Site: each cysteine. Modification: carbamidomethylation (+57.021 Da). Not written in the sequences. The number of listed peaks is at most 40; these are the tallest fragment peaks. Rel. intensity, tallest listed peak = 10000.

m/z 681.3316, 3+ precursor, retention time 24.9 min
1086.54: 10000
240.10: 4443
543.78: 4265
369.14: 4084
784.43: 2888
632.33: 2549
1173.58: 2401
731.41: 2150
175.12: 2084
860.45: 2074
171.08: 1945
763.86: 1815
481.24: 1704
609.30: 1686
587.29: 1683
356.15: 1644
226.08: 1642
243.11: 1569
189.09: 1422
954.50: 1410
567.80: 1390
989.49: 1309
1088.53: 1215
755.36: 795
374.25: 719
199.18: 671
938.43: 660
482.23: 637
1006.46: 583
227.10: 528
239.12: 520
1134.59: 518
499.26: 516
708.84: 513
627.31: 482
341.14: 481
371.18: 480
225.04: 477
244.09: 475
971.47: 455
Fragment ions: y9 at 1086.54 | b2-NH3 at 240.10 | y9++ at 543.78 | b3-NH3 at 369.14 | y5 at 632.33 | y10 at 1173.58 | y6 at 731.41 | y1 at 175.12 | y7 at 860.45 | y13-NH3++ at 763.86 | b4-H2O at 481.24 | b5-H2O at 609.30 | y10++ at 587.29 | internal PEE at 356.15 | internal QN at 243.11 | y8 at 989.49 | y3 at 374.25 | b8-H2O at 938.43 | b4-NH3 at 482.23 | internal PE at 227.10 | b2-H2O at 239.12 | b4 at 499.26 | b5 at 627.31 | y8-H2O at 971.47
Peptide matches:
1) QQELQNQSPEEVEEAKR [confident]
Modified residues: none; Molecular formula: C83H136N26O34; Intensity explained: 75%; Bonds covered: 10 of 16; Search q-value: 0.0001; From protein: Microneme protein MIC10 (TGGT1_250710, A0A125YLT8); Species: Toxoplasma gondii; Observed mass: 2040.973 Da

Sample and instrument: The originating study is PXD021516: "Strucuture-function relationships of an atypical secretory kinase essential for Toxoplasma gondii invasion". The sample material stems from Toxoplasma gondii GT1. Enzyme: trypsin. Tandem mass spectra were obtained on Q Exactive Plus.